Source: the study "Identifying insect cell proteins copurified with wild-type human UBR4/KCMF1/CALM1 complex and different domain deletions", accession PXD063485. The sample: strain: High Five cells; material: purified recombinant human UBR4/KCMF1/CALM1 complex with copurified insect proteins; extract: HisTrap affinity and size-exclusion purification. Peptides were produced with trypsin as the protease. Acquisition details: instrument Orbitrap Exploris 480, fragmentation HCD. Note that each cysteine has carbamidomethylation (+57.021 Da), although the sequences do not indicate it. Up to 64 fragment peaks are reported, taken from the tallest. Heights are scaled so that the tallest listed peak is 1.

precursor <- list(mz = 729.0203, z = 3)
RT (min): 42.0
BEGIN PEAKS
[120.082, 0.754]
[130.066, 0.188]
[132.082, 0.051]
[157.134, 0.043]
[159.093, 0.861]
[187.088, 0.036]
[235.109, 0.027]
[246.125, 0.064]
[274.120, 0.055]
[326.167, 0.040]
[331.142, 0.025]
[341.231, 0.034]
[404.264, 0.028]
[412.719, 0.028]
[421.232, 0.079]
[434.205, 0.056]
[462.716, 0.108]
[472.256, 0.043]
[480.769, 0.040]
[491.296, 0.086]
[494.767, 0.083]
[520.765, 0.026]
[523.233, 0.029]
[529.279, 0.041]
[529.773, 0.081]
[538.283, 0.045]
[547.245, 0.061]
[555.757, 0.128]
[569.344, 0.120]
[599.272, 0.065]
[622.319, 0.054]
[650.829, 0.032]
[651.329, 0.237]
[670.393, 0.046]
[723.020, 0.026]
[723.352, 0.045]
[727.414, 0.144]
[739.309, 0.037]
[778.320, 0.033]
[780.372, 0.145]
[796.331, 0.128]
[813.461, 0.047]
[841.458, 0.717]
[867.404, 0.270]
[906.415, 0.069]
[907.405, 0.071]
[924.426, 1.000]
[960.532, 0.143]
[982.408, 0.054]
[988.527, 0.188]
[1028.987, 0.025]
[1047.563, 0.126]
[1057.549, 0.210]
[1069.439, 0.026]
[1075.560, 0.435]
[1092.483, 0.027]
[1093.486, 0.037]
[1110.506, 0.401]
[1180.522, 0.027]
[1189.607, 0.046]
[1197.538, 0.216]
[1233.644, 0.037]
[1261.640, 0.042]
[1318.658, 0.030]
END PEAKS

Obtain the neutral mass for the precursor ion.
The neutral mass is 2184.039 Da, from (m/z − 1.00728) × 3.

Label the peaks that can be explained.
imm F (120.08), a2 (157.13), imm W (159.09), int FS (235.11), int SW-CO (246.13), int SW (274.12), y5^2 (326.17), int SWG (331.14), b3 (341.23), y3 (404.26), b8-NH3^2 (412.72), b8^2 (421.23), y7^2 (434.21), y8^2 (462.72), y4 (491.30), b9^2 (494.77), b10-H2O^2 (529.28), b10-NH3^2 (529.77), b10^2 (538.28), y9-NH3^2 (547.25), y9^2 (555.76), b5 (569.34), y10^2 (599.27), b11-H2O^2 (622.32), b12-H2O^2 (650.83), y5 (651.33), b6 (670.39), prec-H2O^3 (723.02), prec-NH3^3 (723.35), b7 (727.41), y6 (780.37), a8 (813.46), b8 (841.46), y7 (867.40), y8-H2O (906.42), y8-NH3 (907.41), y8 (924.43), a9 (960.53), b9 (988.53), a10 (1047.56), b10-H2O (1057.55), b10 (1075.56), y9-NH3 (1093.49), y9 (1110.51), y10-NH3 (1180.52), y10 (1197.54), a11 (1233.64), b11 (1261.64), b12 (1318.66)

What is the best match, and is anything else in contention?
1) ALRLDTGNFSWGSECSTRK - 99%